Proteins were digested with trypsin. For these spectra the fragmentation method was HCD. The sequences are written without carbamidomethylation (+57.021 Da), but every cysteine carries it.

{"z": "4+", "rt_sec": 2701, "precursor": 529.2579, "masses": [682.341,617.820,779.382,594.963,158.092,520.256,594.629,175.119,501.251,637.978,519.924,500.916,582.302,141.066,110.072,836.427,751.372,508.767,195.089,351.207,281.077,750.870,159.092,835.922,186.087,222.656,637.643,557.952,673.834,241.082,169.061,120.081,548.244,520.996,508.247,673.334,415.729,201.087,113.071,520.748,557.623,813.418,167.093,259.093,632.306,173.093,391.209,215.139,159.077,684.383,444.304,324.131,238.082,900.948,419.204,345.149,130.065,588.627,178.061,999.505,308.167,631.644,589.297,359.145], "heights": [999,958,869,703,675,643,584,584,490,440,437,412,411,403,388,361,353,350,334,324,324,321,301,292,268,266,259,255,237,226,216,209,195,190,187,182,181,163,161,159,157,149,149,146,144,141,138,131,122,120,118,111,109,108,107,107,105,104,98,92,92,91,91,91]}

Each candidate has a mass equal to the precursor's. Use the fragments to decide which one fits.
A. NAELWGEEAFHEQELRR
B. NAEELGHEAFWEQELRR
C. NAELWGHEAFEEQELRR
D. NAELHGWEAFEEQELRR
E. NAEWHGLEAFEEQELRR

NAEELGHEAFWEQELRR, option B. b and y ions with a match: 8 for A, 16 for B, 9 for C, 7 for D and 7 for E.

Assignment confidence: 0.99
Assignments: {"imm. H": 110.07, "imm. F": 120.08, "a2": 158.09, "imm. W": 159.09, "internal GH-CO": 167.09, "b2-NH3": 169.06, "internal AE-CO": 173.09, "y1": 175.12, "b2": 186.09, "internal GH": 195.09, "internal AE": 201.09, "y3²⁺": 222.66, "internal EE-H2O": 241.08, "internal EE": 259.09, "internal GHE": 324.13, "y5²⁺": 351.21, "y6²⁺": 415.73, "y3": 444.30, "y11³⁺": 500.92, "y11³⁺+i": 501.25, "y7²⁺": 508.77, "y12³⁺": 519.92, "y12³⁺+i": 520.26, "y13³⁺": 557.62, "y13³⁺+i": 557.95, "y8²⁺": 582.30, "y9²⁺": 617.82, "y10-H2O²⁺": 673.33, "y10-NH3²⁺": 673.83, "y10²⁺": 682.34, "y5-NH3": 684.38, "y11²⁺": 750.87, "y11²⁺+i": 751.37, "y12²⁺": 779.38, "y6-NH3": 813.42, "y13²⁺": 835.92, "y13²⁺+i": 836.43, "y7-NH3": 999.51}